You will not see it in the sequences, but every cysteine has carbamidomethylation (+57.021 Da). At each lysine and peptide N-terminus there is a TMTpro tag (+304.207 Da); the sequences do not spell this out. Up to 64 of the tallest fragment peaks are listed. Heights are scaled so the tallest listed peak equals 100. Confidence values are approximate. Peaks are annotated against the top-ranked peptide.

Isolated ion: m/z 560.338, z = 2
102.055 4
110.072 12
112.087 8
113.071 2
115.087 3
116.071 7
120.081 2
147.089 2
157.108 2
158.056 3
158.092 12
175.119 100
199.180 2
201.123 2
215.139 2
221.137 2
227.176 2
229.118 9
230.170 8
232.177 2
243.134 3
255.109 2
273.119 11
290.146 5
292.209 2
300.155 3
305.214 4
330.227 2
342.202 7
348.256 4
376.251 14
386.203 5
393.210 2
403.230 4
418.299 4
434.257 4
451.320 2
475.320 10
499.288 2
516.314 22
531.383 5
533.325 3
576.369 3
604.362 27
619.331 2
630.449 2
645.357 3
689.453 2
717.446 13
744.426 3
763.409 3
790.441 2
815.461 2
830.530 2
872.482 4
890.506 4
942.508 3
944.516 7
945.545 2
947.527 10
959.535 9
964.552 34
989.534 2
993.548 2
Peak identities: 175.119 -> y1, 604.362 -> b3, 516.314 -> y4, 376.251 -> b1, 717.446 -> b4, 158.092 -> y1-NH3, 273.119 -> y2-NH3, 475.320 -> b2, 229.118 -> int VE, 112.087 -> immonium R-NH3, 342.202 -> int VEL, 386.203 -> y3-NH3, 290.146 -> y2, 305.214 -> tag ion, 348.256 -> a1, 102.055 -> immonium E, 403.230 -> y3, 744.426 -> y6, 243.134 -> int EL, 645.357 -> y5, 576.369 -> a3, 199.180 -> int LL-CO, 157.108 -> y1-H2O, 499.288 -> y4-NH3, 689.453 -> a4, 830.530 -> b5, 215.139 -> int EL-CO, 227.176 -> int LL, 201.123 -> int VE-CO
Top hit: AVELLDR (prob. 0.98)
Chemical formula: C43[13C]7H87N11[15N]2O15
Bond coverage: 6 of 6
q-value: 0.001
Precursor neutral mass: 1118.661 Da

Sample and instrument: Sample species: Homo sapiens. Conditions of this sample: strain: HepaRG. Digestion of the proteins employed trypsin.